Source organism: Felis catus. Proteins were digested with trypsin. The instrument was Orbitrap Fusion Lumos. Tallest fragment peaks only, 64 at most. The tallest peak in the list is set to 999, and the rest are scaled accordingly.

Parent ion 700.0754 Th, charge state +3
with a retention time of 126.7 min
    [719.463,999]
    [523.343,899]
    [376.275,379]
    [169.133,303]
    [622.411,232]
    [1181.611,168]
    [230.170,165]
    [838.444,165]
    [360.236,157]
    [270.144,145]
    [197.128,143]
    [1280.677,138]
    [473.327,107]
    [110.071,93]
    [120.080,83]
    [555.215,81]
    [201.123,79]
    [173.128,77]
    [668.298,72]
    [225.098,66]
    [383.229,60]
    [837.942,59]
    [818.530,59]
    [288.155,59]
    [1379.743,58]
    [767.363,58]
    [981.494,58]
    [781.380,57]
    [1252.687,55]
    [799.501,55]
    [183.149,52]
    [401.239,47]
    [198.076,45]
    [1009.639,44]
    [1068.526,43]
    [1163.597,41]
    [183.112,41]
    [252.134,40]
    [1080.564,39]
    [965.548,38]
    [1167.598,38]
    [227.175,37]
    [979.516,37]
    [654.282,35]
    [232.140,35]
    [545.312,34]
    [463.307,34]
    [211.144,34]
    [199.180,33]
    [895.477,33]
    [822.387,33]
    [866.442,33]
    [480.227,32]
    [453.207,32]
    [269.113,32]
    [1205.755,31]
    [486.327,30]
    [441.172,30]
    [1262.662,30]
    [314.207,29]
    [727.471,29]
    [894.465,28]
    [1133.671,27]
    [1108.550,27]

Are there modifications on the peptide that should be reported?
Yes. Reportable: a TMT 6/10/11-plex tag on K17.

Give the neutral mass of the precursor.
Using (m/z − 1.00728) × 3, the mass is 2097.204 Da.

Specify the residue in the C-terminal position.
It is lysine (K).

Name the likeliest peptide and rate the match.
1) LSSLLLNSHTDVVPVFK(tmt): 99%

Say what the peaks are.
y1 = 376.28 | y2 = 523.34 | y3 = 622.41 | y4 = 719.46 | y4++ = 360.24 | y5 = 818.53 | y8 = 1133.67 | b2 = 201.12 | b3 = 288.16 | b4 = 401.24 | b9 = 965.55 | b11 = 1181.61 | b12 = 1280.68 | b13 = 1379.74 | b2-H2O = 183.11 | b3-H2O = 270.14 | b4-H2O = 383.23 | b11-H2O = 1163.60 | b12-H2O = 1262.66 | a2 = 173.13 | a12 = 1252.69 | internal-VP-CO = 169.13 | internal-VP = 197.13 | internal-LL-CO = 199.18 | internal-SH = 225.10 | internal-LL = 227.18 | internal-SLL = 314.21 | internal-SHTD = 441.17 | internal-HTDV = 453.21 | imm(H) = 110.07 | imm(F) = 120.08 | intact tag = 230.17

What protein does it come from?
N-acyl-aliphatic-L-amino acid amidohydrolase (GFUS, A0ABI8A0W7), residues 122 to 138.